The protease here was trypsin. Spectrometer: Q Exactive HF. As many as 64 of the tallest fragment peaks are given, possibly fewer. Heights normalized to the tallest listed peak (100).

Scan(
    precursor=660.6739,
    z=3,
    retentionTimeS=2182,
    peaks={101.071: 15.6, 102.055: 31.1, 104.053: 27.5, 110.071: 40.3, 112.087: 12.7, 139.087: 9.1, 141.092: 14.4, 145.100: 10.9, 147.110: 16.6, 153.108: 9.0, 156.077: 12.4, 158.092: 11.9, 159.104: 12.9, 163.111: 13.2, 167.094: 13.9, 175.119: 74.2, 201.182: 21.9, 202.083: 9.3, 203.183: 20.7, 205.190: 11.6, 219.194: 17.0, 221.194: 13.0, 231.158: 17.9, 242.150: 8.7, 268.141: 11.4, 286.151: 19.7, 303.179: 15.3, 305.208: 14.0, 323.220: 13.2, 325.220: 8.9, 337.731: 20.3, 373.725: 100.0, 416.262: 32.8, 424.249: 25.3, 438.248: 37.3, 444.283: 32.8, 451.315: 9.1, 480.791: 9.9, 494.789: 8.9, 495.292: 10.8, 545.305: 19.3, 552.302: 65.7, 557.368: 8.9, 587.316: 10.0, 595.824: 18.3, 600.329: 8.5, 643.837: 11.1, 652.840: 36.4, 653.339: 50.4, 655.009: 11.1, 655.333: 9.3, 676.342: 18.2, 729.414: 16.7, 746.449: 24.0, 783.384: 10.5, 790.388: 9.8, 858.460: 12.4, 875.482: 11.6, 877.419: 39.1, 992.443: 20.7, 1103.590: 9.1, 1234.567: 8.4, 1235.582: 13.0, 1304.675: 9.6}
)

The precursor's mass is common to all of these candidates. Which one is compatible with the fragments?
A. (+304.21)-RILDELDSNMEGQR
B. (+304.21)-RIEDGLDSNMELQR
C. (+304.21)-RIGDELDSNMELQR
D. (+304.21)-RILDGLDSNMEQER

Pick C, (+304.21)-RIGDELDSNMELQR. b and y ion matches: 3 for A, 17 for B, 20 for C and 2 for D.

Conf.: confident, 99%
Peak assignments: Q immonium (101.071), E immonium (102.055), M immonium (104.053), R-NH3 immonium (112.087), y1-NH3 (158.092), y1 (175.119), SN internal (202.083), b1 2+ (231.158), LQ internal (242.150), y2-NH3 (286.151), y2 (303.179), b4 2+ (373.725), y3 (416.262), b5 2+ (438.248), b6 2+ (494.789), b6 2+ iso1 (495.292), y4 (545.305), b7 2+ (552.302), b2-NH3 (557.368), b8-NH3 2+ (587.316), b8 2+ (595.824), b9-H2O 2+ (643.837), b9 2+ (652.840), b9 2+ iso1 (653.339), prec-NH3 3+ (655.009), y5 (676.342), b4-NH3 (729.414), b4 (746.449), y6 (790.388), b5-NH3 (858.460), b5 (875.482), y7 (877.419), y8 (992.443), b7 (1103.590), y10 (1234.567), b9 (1304.675)